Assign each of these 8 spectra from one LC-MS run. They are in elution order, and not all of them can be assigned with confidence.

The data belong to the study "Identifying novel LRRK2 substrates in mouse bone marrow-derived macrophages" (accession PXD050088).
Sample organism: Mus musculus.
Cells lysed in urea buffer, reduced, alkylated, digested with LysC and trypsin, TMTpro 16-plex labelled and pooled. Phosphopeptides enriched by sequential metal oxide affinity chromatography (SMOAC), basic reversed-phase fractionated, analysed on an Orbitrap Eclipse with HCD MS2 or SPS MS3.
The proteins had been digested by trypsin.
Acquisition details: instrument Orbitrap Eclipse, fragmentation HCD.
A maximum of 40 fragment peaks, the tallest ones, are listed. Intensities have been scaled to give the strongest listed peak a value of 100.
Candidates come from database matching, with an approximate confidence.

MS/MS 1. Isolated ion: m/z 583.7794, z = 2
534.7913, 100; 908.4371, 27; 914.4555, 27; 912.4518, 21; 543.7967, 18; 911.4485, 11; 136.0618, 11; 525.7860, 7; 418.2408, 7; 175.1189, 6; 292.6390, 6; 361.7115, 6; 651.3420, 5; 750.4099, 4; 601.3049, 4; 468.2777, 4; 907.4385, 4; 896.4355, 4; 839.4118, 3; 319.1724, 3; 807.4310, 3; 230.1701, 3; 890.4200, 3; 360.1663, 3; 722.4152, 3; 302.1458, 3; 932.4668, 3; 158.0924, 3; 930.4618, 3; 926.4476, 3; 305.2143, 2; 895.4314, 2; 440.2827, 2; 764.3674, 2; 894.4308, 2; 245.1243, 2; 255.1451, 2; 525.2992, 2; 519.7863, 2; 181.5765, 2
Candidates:
1. (+304.21)-YGGS(+79.97)VGSR, probability 99%
Calculated monoisotopic mass: 1165.5453 Da | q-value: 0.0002 | Measured neutral mass: 1165.544 Da
Peak annotations: {"y1": 175.1189, "y3": 319.1724, "y4": 418.2408, "b1": 468.2777, "b2": 525.2992, "y1-NH3": 158.0924, "y2-NH3": 245.1243, "y3-NH3": 302.1458, "y7-H3PO4": 601.3049, "b4-H3PO4": 651.3420, "b5-H3PO4": 750.4099, "b6-H3PO4": 807.4310, "a1": 440.2827, "p-H3PO4++": 534.7913, "intact tag": 305.2143}

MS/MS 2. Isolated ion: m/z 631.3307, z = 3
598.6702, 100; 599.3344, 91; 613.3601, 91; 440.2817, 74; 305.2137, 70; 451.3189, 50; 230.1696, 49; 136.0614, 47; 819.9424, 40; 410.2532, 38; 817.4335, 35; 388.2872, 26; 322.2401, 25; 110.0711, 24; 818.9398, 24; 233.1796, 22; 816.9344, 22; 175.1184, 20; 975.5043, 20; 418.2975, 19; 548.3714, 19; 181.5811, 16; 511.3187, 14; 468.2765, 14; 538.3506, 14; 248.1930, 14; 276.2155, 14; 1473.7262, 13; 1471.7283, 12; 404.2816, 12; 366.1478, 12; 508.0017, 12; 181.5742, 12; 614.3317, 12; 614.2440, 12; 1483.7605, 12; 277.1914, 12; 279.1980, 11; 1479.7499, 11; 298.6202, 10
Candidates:
1. (+304.21)-GGEGTSLS(+79.97)PRDK(+304.21), probability 55%
2. (+304.21)-GGEGT(+79.97)SLSPRDK(+304.21), probability 20%
3. (+304.21)-GGEGTS(+79.97)LSPRDK(+304.21), probability 15%
Measured neutral mass: 1890.970 Da
Peak annotations (best match): {"y1": 451.3189, "y4++": 410.2532, "y10": 1473.7262, "b8-H3PO4": 975.5043, "p-H3PO4+++": 598.6702, "intact tag": 305.2137}

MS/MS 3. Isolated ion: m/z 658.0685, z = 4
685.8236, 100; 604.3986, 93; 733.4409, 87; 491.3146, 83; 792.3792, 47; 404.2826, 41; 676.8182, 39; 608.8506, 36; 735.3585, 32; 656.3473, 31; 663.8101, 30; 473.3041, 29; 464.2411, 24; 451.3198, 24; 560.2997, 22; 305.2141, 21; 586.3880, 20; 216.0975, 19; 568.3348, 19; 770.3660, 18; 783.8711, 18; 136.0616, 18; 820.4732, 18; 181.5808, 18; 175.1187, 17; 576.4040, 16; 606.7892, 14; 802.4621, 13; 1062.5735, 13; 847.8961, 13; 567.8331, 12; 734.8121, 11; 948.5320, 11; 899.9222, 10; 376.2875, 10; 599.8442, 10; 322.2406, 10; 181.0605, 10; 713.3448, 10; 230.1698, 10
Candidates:
1. (+304.21)-VSLESQNVGTS(+79.97)TDRDHSGISR, probability 55%
2. (+304.21)-VSLESQNVGTST(+79.97)DRDHSGISR, probability 35%
3. (+304.21)-VSLESQNVGT(+79.97)STDRDHSGISR, probability 5%
Measured neutral mass: 2628.245 Da
Peak annotations (best match): {"y1": 175.1187, "y6": 656.3473, "y8++": 464.2411, "y13++": 734.8121, "b1": 404.2826, "b2": 491.3146, "b3": 604.3986, "b4": 733.4409, "b5": 820.4732, "b6": 948.5320, "b7": 1062.5735, "y11-H3PO4++": 606.7892, "y13-H3PO4++": 685.8236, "y14-H3PO4++": 735.3585, "y15-H3PO4++": 792.3792, "y17-H3PO4++": 899.9222, "b2-H2O": 473.3041, "b3-H2O": 586.3880, "b5-H2O": 802.4621, "a1": 376.2875, "a3": 576.4040, "int SQ": 216.0975, "intact tag": 305.2141}

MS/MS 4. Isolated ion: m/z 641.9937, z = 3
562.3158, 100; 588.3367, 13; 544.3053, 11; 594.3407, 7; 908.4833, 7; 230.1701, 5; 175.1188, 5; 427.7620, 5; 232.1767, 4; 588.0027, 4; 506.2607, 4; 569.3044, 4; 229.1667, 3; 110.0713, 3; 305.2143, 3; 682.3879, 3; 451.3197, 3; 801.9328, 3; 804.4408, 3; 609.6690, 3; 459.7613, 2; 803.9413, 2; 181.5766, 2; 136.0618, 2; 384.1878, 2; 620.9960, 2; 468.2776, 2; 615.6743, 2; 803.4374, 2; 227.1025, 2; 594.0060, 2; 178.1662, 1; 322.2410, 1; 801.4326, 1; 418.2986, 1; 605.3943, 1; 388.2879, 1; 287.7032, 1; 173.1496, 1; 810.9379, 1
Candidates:
1. (+304.21)-LRM(+15.99)QS(+79.97)PELPAPER, probability 90%
Calculated monoisotopic mass: 1922.9610 Da | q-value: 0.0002 | Measured neutral mass: 1922.959 Da
Peak annotations: {"y1": 175.1188, "y5": 569.3044, "y6": 682.3879, "y8": 908.4833, "b1": 418.2986, "b2++": 287.7032, "y3-NH3": 384.1878, "b5-H3PO4++": 459.7613, "intact tag": 305.2143}

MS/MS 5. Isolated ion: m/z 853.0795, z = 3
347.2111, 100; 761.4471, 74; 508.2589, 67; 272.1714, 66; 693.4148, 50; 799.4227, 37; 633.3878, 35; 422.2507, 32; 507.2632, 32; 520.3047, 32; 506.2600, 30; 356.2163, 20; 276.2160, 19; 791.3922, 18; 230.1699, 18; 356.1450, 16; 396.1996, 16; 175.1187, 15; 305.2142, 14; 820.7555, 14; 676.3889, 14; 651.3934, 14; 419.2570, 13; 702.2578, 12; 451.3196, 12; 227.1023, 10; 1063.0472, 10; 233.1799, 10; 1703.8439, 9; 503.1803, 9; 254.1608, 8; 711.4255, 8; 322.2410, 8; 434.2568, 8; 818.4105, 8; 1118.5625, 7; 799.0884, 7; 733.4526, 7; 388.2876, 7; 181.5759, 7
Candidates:
1. (+304.21)-NTLQPEEM(+15.99)LSTSDPRVS(+79.97)PR, probability 90%
Calculated monoisotopic mass: 2556.2216 Da | Measured neutral mass: 2556.217 Da
Peak annotations: {"y1": 175.1187, "y2": 272.1714, "y6": 791.3922, "y6++": 396.1996, "b1": 419.2570, "b2": 520.3047, "b3": 633.3878, "b4": 761.4471, "y2-H2O": 254.1608, "y6-H3PO4": 693.4148, "y6-H3PO4++": 347.2111, "a4": 733.4526, "int PE": 227.1023, "int PEE": 356.1450, "int PEEM(+15.99)": 503.1803, "intact tag": 305.2142}

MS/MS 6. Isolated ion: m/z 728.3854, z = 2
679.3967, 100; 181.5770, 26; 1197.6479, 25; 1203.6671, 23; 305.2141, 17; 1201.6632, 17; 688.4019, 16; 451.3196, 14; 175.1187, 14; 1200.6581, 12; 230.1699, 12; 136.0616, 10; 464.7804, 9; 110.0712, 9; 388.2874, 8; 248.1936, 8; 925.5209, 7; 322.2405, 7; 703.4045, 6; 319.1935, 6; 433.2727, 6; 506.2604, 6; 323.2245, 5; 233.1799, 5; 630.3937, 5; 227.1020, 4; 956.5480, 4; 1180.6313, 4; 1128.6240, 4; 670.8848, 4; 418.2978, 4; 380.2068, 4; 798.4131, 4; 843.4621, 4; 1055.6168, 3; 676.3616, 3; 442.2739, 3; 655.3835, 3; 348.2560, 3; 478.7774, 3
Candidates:
1. (+304.21)-QGNVAS(+79.97)LVQR, probability 99%
Calculated monoisotopic mass: 1454.7567 Da | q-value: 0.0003 | Measured neutral mass: 1454.756 Da
Peak annotations: {"y1": 175.1187, "b1": 433.2727, "b4": 703.4045, "y6-H3PO4": 655.3835, "y9-H3PO4": 925.5209, "b6-H3PO4": 843.4621, "b7-H3PO4": 956.5480, "b8-H3PO4": 1055.6168, "p-H3PO4++": 679.3967, "intact tag": 305.2141}

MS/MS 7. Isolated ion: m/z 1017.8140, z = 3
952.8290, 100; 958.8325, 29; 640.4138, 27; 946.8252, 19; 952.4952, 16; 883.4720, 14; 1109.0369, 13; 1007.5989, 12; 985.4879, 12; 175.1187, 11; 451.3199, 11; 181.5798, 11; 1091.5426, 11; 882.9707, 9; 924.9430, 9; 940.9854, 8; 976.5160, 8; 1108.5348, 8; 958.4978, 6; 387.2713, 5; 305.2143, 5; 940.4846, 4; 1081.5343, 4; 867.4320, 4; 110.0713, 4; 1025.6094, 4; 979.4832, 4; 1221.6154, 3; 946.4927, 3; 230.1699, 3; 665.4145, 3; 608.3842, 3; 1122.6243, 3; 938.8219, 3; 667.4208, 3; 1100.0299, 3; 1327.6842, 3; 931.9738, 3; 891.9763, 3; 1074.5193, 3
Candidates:
1. (+304.21)-FRS(+79.97)PSDDGSGGIRDDGQLS(+79.97)PGVLVR, probability 75%
2. (+304.21)-FRSPS(+79.97)DDGSGGIRDDGQLS(+79.97)PGVLVR, probability 10%
Measured neutral mass: 3050.420 Da
Peak annotations (best match): {"y1": 175.1187, "y3": 387.2713, "y6": 640.4138, "b2": 608.3842, "y10-H3PO4": 1007.5989, "y11-H3PO4": 1122.6243, "y18-H3PO4++": 882.9707, "y19-H3PO4++": 940.4846, "b6-H3PO4": 976.5160, "b7-H3PO4": 1091.5426, "b14-H3PO4++": 867.4320, "b15-H3PO4++": 924.9430, "intact tag": 305.2143, "y18-H3PO4++ iso1": 883.4720, "y19-H3PO4++ iso1": 940.9854}

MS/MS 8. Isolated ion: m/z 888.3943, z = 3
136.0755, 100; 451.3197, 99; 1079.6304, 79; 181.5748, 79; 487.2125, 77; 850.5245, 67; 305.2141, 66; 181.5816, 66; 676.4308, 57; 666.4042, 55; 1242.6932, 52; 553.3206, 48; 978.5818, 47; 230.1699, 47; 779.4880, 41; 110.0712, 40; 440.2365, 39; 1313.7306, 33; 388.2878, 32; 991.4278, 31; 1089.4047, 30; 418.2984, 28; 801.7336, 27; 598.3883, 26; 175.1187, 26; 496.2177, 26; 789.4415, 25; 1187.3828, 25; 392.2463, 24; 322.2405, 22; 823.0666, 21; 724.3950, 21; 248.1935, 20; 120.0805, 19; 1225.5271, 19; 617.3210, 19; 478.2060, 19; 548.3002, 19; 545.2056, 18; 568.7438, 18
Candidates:
1. (+304.21)-SSS(+79.97)S(+79.97)GSDDYAYTQALLLHQR, probability 25%
2. (+304.21)-SSS(+79.97)SGS(+79.97)DDYAYTQALLLHQR, probability 20%
3. (+304.21)-SS(+79.97)SS(+79.97)GSDDYAYTQALLLHQR, probability 20%
4. (+304.21)-SS(+79.97)SSGS(+79.97)DDYAYTQALLLHQR, probability 15%
5. something else, probability 20%
Measured neutral mass: 2662.161 Da
Peak annotations (best match): {"y1": 175.1187, "y3": 440.2365, "y4": 553.3206, "y5": 666.4042, "y6": 779.4880, "y7": 850.5245, "y8": 978.5818, "y9": 1079.6304, "y10": 1242.6932, "y11": 1313.7306, "b1": 392.2463, "b8": 1187.3828, "b3-H3PO4": 548.3002, "b8-H3PO4": 1089.4047, "imm. H": 110.0712, "imm. Y": 136.0755, "intact tag": 305.2141}